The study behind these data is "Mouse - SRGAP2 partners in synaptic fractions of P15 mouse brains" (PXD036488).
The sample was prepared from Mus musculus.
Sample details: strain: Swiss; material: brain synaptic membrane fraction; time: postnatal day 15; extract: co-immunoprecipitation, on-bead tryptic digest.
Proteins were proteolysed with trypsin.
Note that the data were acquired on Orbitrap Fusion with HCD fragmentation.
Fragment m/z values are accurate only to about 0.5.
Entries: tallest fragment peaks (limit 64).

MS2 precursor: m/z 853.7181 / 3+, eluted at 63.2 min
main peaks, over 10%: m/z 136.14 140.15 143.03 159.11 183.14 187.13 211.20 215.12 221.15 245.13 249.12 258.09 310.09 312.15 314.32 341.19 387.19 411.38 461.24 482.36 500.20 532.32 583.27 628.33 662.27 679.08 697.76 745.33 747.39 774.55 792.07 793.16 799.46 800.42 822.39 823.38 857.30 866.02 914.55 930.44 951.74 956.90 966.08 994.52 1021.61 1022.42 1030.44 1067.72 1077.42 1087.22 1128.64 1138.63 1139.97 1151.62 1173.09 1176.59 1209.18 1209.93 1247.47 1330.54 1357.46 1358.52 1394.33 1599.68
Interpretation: AADELEAFLGGGAPGSRHPGGGDYEE
Match confidence: 90%
Not ruled out: none in contention
Modified residues: none
Formula: C109H159N31O41
Calculated monoisotopic mass: 2558.1310 Da
From protein: Rab-like protein 6 (Rabl6, Q5U3K5)
Observed mass: 2558.132 Da
Termini: one end was not made by the enzyme
Labelled peaks:
136.14: immonium Y
143.03: b2
258.09: b3
387.19: b4
500.20: b5
679.08: b15(2+) or y13(2+)
800.42: y17(2+) or b17(2+)
857.30: y18(2+)
930.44: y19(2+)
966.08: y20(2+)
1021.61: y21-H2O(2+)
1030.44: y21(2+)
1087.22: y22(2+)
1151.62: y23(2+)
1209.18: y24(2+)
1357.46: y13
1358.52: y13 isotope
1599.68: y17 or b17